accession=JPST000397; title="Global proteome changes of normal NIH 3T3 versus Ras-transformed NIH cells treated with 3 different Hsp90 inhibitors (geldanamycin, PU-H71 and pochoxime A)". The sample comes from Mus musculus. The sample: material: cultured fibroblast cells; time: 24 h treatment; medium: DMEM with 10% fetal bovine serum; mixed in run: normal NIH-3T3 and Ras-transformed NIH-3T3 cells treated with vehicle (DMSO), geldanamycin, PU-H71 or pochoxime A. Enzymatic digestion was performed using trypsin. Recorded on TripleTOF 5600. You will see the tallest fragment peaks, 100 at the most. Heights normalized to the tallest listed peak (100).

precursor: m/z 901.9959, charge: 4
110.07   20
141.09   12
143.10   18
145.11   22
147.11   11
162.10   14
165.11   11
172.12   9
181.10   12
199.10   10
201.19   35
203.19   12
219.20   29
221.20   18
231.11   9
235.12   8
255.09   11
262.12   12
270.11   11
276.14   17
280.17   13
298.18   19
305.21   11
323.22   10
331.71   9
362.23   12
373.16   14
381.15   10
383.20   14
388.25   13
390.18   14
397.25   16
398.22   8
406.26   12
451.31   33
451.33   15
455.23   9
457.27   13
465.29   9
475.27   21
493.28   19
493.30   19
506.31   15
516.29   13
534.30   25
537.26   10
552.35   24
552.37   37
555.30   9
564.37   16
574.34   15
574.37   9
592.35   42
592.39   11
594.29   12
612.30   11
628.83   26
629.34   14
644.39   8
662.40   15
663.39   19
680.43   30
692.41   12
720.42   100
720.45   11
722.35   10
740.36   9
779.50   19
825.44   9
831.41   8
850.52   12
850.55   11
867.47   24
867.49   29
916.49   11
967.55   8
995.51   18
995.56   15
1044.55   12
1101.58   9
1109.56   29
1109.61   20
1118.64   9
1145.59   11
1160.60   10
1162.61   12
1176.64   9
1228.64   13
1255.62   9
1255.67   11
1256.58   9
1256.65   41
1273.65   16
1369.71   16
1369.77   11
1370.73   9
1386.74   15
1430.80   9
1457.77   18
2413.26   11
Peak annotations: 110.07 imm. H | 270.11 internal PGD | 298.18 internal PTV | 331.71 y3-18(2+) | 390.18 internal FQN | 406.26 b1 | 451.31 y1 | 475.27 b2-18 | 534.30 internal PTVVH | 552.37 y2 | 564.37 a3 | 574.34 b3-18 | 592.35 b3 | 612.30 internal PGDLQT | 662.40 y3-18 | 663.39 y3-17 | 680.43 y3 | 720.42 b4 | 779.50 y4 | 850.52 y5 | 867.49 b5 | 967.55 a6 | 995.56 b6 | 1109.61 b7 | 1118.64 y18(2+) | 1256.65 b8 | 1369.71 b22-17(2+) | 1369.77 b9 | 2413.26 b19
Proposed peptides:
* [iTRAQ8plex]-TSVQFQNFLPTVVHPGDLQTQLAVQTK[iTRAQ8plex] [0.99]
Molecular formula: C149[13C]14H262N42[15N]2O47
Mass error: -9.1 ppm
Backbone bonds with an ion: 14 of 26
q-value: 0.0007
Protein: AP-2 complex subunit alpha-1 (Ap2a1, P17426)
Location: 784-810
Species: Mus musculus
Measured neutral mass: 3603.954 Da
Stretches of unproven order: S2-V3, P10-Q19, T20-L22